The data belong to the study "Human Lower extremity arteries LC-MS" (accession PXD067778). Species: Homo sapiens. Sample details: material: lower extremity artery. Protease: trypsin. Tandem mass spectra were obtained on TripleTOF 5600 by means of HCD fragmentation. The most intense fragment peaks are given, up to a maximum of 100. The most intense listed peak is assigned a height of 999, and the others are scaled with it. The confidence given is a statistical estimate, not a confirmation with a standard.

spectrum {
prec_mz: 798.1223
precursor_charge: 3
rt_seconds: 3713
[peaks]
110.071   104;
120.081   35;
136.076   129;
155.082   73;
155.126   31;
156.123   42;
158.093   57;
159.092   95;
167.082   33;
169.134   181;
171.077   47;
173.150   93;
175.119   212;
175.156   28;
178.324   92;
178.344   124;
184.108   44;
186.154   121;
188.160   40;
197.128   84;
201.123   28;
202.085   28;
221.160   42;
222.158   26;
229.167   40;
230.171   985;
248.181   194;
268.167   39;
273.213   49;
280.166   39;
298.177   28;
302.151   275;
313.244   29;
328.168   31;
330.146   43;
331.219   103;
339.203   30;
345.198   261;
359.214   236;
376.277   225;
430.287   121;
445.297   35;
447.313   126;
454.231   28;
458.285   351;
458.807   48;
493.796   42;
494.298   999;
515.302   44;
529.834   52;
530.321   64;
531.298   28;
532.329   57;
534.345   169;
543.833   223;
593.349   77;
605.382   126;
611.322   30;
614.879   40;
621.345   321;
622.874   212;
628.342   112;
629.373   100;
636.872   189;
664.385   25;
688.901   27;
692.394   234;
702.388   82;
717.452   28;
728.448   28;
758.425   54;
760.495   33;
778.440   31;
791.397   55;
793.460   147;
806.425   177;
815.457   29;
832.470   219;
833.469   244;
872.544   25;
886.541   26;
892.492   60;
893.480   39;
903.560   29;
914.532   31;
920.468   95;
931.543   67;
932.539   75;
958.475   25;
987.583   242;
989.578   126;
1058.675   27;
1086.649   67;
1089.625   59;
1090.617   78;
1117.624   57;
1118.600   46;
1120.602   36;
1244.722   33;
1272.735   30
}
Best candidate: [TMT6plex]-EVGK[TMT6plex]DVWMPVTSASAK[TMT6plex]
Reliability: 99%
Mods: a TMT 6/10/11-plex tag on the N-terminus, a TMT 6/10/11-plex tag on K4 and a TMT 6/10/11-plex tag on K16
Precursor mass error: +0.4 ppm
Explained intensity: 45%
Cleavages seen: 12 of 15
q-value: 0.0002
Observed mass: 2391.345 Da
Assignments: 494.298 is b5++, 230.171 is tag ion, 458.285 is b2+, 987.583 is b5+, 359.214 is b1+, 376.277 is y1+, 543.833 is b6++, 636.872 is b7++, 534.345 is y3+, 793.460 is y6+, 605.382 is y4+, 447.313 is y2+, 989.578 is y8+, 430.287 is a2+, 331.219 is a1+, 159.092 is immonium W, 702.388 is b8++, 1086.649 is b6+, 515.302 is b3+, 280.166 is int PVT-H2O, 328.168 is int MPV, 1272.735 is b7+, 298.177 is int PVT